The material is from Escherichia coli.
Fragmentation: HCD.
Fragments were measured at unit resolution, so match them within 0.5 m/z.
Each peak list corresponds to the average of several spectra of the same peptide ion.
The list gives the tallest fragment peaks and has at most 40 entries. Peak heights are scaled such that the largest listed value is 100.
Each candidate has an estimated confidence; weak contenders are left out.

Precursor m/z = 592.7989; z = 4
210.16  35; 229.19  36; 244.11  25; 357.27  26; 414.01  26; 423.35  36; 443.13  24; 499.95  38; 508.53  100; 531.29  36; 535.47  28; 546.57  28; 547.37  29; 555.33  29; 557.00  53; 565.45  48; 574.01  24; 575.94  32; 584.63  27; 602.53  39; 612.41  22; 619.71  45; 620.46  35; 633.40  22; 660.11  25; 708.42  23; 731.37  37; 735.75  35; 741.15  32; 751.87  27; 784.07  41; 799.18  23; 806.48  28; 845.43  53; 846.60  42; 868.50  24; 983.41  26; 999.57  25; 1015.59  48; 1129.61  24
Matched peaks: 508.53 y10^2+ | 845.43 y8 | 557.00 b9^2+ | 1015.59 y10 | 602.53 y6 | 731.37 y7 | 531.29 y5 | 229.19 b2 | 423.35 y8^2+ | 999.57 b8 | 443.13 b7^2+
Putative IDs:
  NNEFNHENLQLGINEAHAL[+6.0201]GK (near certain, 99%)
PTMs: a heavy SILAC label on L19
Monoisotopic mass: 2367.1663 Da
Share of listed intensity explained: 36%
Backbone bonds with an ion: 9 of 20
Source protein: tRNA hydroxylation protein P (trhP, P76403)
Taxon: Escherichia coli
Order taken from the database: E3-E7, Q10-L11, G12-I13, H17-K21